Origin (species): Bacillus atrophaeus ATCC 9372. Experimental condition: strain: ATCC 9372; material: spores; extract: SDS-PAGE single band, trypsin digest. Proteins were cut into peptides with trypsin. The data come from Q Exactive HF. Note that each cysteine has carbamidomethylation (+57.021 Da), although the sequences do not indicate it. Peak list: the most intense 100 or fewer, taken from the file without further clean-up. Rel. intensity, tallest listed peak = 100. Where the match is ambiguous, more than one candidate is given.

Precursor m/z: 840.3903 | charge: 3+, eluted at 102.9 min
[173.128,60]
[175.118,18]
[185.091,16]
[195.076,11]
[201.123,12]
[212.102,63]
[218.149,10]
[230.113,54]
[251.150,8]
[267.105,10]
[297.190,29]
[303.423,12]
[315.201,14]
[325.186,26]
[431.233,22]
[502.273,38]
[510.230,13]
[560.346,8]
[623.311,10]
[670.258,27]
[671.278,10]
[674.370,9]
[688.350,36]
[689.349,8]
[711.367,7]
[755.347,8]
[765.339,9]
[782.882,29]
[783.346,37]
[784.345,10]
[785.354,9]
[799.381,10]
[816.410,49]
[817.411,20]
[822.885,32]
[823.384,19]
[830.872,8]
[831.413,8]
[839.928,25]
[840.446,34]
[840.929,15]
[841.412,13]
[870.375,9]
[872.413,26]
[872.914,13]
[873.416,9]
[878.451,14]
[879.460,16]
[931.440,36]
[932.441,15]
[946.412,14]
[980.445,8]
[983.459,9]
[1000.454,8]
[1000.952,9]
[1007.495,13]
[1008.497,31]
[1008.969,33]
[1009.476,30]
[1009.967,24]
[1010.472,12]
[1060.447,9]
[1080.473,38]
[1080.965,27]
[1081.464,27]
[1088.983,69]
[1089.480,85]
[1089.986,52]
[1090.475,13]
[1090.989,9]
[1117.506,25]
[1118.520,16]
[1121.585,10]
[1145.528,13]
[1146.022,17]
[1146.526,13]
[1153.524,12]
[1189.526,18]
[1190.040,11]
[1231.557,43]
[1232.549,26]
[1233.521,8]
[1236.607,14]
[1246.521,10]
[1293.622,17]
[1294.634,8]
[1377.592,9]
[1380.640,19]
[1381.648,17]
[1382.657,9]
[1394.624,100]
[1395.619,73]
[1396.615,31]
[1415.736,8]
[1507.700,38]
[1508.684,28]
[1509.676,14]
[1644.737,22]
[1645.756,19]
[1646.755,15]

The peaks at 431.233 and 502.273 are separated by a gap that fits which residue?
Spacing 71.040 -> alanine (A), residue mass 71.037.

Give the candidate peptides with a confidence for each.
AASICGTDVHIYNWDQWAQQR
Match probability: 0.99

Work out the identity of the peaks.
internal SI-CO = 173.128 | y1 = 175.118 | internal SI = 201.123 | b3-H2O = 212.102 | b3 = 230.113 | internal HI = 251.150 | b4-H2O = 325.186 | y3 = 431.233 | y4 = 502.273 | y5 = 688.350 | y5 13C = 689.349 | y6-NH3 = 799.381 | y6 = 816.410 | y6 13C = 817.411 | y12^2 = 822.885 | y12^2 13C = 823.384 | y13^2 = 872.413 | y13^2 13C = 872.914 | y13^2 13C2 = 873.416 | y7 = 931.440 | y7 13C = 932.441 | y15^2 = 980.445 | b17-H2O^2 = 1000.454 | b17-H2O^2 13C = 1000.952 | y16^2 = 1008.969 | y16^2 13C = 1009.476 | y17-NH3^2 = 1080.473 | y17^2 = 1088.983 | y17^2 13C = 1089.480 | y17^2 13C2 = 1089.986 | y8 = 1117.506 | y8 13C = 1118.520 | y18^2 = 1145.528 | y18^2 13C = 1146.022 | y18^2 13C2 = 1146.526 | y9 = 1231.557 | y9 13C = 1232.549 | y10-NH3 = 1377.592 | y10 = 1394.624 | y10 13C = 1395.619 | y10 13C2 = 1396.615 | y11 = 1507.700 | y12 = 1644.737

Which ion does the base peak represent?
The identity of the m/z 1394.624 peak is y10: the last 10 residues (YNWDQWAQQR), charge 1+.

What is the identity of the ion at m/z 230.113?
The signal at m/z 230.113 corresponds to b3, namely the first 3 residues (AAS), charge 1+.

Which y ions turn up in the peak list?
y1, y3, y4, y5, y6, y7, y8, y9, y10, y11, y12, y13, y15, y16, y17 and y18.

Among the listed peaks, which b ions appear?
b3.